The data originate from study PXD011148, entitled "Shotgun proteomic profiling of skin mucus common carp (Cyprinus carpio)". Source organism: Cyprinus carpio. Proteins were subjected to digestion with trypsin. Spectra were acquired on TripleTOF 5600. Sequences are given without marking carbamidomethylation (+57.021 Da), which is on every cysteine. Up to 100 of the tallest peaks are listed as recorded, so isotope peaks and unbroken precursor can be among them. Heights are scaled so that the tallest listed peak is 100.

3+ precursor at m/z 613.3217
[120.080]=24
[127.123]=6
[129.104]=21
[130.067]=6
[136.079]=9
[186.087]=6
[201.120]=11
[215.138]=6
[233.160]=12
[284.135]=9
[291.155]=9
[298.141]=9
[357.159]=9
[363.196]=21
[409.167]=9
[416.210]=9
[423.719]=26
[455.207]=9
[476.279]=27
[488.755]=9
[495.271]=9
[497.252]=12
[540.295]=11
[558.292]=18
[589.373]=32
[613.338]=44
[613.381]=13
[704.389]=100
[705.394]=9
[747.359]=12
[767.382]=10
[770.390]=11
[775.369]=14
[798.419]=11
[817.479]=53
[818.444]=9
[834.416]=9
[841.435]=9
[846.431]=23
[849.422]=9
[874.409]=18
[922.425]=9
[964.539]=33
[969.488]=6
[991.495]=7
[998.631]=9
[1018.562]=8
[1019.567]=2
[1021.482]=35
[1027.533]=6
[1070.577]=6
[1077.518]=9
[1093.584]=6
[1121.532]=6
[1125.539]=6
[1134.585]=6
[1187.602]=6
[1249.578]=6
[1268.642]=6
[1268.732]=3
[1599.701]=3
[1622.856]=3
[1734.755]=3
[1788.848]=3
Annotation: 363.196 -> y3, 476.279 -> y4, 589.373 -> y5, 704.389 -> y6, 817.479 -> y7, 964.539 -> y8, 841.435 -> y15(2+), 558.292 -> b5, 874.409 -> b8, 1021.482 -> b9, 1134.585 -> b10, 1249.578 -> b11, 540.295 -> b5-H2O, 215.138 -> int(LT), 120.080 -> immonium F, 705.394 -> y6 iso1
Top hit: RKGTDCGVFIDILTSR
Estimated probability: 99%
PTMs: only the fixed ones; Formula: C78H132N24O25S; Monoisotopic mass: 1836.9516 Da; Error: -4.5 ppm; Explained intensity: 47%; Order not shown by the fragments: K2-D5, C6-V8, T14-R16